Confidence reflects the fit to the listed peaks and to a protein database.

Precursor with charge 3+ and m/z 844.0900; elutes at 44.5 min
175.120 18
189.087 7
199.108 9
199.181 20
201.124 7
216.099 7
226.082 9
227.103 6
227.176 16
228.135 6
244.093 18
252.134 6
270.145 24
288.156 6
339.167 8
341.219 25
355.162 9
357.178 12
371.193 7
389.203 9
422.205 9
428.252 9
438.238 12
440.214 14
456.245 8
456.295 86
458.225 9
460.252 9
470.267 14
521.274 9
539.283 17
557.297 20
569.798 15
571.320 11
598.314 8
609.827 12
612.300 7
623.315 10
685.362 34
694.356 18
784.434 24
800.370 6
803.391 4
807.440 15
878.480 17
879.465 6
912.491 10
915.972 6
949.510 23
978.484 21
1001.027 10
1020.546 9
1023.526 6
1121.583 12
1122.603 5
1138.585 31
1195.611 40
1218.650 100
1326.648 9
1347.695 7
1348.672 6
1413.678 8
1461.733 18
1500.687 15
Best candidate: TSVTSVPTSGLSSMGPEQVNDPALR
Match confidence: 99%
Lower-ranked matches: -
PTMs: none | Calculated monoisotopic mass: 2529.2381 Da | Precursor error: +4.0 ppm | Protein: Nuclear receptor coactivator 2 (NCOA2, Q15596) | Species: Homo sapiens | Precursor neutral mass: 2529.248 Da
Fragment annotation:
175.120 → y1+
189.087 → b2+
199.108 → int(PT)
201.124 → int(VT)
227.103 → int(PE)
228.135 → int(QV)
270.145 → b3-H2O+
288.156 → b3+
339.167 → int(EQV-H2O)
355.162 → int(PEQ)
357.178 → int(EQV)
371.193 → b4-H2O+
389.203 → b4+
456.245 → int(PTSGL)
456.295 → y4+
458.225 → b5-H2O+
521.274 → y9++
557.297 → b6-H2O+
569.798 → y10++
571.320 → y5+
598.314 → y11++
685.362 → y6+
784.434 → y7+
912.491 → y8+
978.484 → y19++
1023.526 → y9-H2O+
1138.585 → y10+
1195.611 → y11+
1326.648 → y12+
1413.678 → y13+

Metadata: The sample material stems from Homo sapiens. Spectra were acquired by HCD fragmentation.